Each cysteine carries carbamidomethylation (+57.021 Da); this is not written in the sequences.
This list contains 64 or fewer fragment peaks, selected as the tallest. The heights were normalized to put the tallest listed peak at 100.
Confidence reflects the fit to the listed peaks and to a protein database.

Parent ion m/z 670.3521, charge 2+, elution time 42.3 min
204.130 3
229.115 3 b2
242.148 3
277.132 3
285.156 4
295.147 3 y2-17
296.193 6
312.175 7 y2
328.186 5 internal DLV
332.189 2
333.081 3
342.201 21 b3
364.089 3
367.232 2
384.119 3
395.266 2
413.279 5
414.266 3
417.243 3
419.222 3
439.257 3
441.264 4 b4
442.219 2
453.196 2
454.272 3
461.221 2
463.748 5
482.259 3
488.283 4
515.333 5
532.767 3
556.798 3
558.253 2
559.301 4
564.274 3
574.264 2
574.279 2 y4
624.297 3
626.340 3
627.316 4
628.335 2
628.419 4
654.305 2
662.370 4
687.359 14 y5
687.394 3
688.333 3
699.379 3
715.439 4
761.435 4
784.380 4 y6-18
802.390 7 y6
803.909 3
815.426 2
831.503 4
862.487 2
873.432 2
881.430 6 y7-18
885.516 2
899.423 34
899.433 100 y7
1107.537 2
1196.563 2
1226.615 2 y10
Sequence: LDLVPDLFDHR (prob. 99%)
PTMs: none
Calculated monoisotopic mass: 1338.6932 Da
Error: -2.7 ppm
Share of listed intensity explained: 49%
Protein: L-lysine 6-oxidase (CCNA_00591, A0A0H3C436)
Protein positions: 340-350
Measured neutral mass: 1338.690 Da

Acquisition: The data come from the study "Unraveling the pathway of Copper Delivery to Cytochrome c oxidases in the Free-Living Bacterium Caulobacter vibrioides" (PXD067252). Sample from Caulobacter vibrioides NA1000. The sample: strain: NA1000; material: whole cells. The peptides result from digestion with trypsin. Mass spectrometer: timsTOF Pro.